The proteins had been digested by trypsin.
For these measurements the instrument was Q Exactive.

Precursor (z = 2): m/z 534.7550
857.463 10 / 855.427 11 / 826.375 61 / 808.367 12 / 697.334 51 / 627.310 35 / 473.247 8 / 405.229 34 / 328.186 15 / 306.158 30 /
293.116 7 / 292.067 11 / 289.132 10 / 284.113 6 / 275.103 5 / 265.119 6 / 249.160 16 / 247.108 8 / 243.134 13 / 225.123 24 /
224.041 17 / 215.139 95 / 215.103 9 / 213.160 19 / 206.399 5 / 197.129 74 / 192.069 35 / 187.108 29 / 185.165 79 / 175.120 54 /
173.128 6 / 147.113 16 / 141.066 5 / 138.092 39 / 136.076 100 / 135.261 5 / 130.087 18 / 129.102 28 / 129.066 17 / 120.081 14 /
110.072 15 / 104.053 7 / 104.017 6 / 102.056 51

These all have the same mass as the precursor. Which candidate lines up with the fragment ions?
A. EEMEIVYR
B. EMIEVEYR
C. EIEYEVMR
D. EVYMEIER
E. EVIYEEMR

EIEYEVMR (C). A count of matched b and y ions gives 1 for A, 1 for B, 6 for C, 1 for D and 2 for E.

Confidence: confident, 99%
Labelled peaks: 136.076 imm(Y) | 215.139 a2 | 826.375 y6 | 175.120 y1 | 102.056 a1 | 697.334 y5 | 405.229 y3 | 306.158 y2 | 225.123 b2-H2O | 243.134 b2 | 808.367 y6-H2O | 289.132 y2-NH3 | 104.053 imm(M)